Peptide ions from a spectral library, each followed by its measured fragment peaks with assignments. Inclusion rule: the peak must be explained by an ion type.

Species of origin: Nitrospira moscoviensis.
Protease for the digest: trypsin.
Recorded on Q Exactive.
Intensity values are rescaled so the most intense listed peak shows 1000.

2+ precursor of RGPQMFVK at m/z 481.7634
m/z:70.065 y:108 assignment:immonium P
m/z:72.081 y:601 assignment:immonium V
m/z:84.081 y:454 assignment:immonium K-NH3
m/z:104.053 y:432 assignment:immonium M
m/z:120.080 y:1000 assignment:immonium F
m/z:129.102 y:517 assignment:y1-H2O
m/z:130.086 y:475 assignment:y1-NH3
m/z:147.112 y:584 assignment:y1
m/z:220.123 y:42 assignment:b4^2+
m/z:226.117 y:39 assignment:int. PQ
m/z:228.168 y:33 assignment:y2-H2O
m/z:246.180 y:149 assignment:y2
m/z:393.250 y:36 assignment:y3
m/z:411.243 y:31 assignment:a4
m/z:439.239 y:409 assignment:b4
m/z:570.279 y:548 assignment:b5
m/z:689.353 y:240 assignment:a6
m/z:717.346 y:359 assignment:b6
m/z:788.419 y:361 assignment:a7
m/z:816.409 y:105 assignment:b7
Match confidence: very high, 98%